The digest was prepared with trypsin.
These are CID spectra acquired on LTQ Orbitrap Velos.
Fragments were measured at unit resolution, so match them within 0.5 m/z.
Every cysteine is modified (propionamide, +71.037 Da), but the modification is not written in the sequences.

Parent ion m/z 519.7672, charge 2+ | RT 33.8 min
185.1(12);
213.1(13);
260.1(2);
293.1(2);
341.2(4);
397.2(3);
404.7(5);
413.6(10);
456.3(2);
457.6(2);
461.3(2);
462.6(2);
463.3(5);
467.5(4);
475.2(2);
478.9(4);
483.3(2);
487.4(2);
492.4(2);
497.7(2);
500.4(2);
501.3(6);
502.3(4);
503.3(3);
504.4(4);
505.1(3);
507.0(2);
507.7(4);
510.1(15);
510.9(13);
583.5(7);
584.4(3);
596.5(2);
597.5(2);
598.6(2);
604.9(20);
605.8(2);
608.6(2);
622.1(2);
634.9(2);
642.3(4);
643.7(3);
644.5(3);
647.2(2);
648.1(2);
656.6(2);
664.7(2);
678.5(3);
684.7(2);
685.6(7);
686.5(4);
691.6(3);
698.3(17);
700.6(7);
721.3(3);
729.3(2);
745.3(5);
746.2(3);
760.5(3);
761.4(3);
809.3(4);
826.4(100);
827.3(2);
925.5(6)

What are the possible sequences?
IVQDWSYK - very high

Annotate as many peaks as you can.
{"a2": 185.1, "b2": 213.1, "b3": 341.2, "y3": 397.2, "y6^2+": 413.6, "b4": 456.3, "y7^2+": 463.3, "b5": 642.3, "y5": 698.3, "y6-NH3": 809.3, "y6": 826.4, "y6 isotope": 827.3, "y7": 925.5}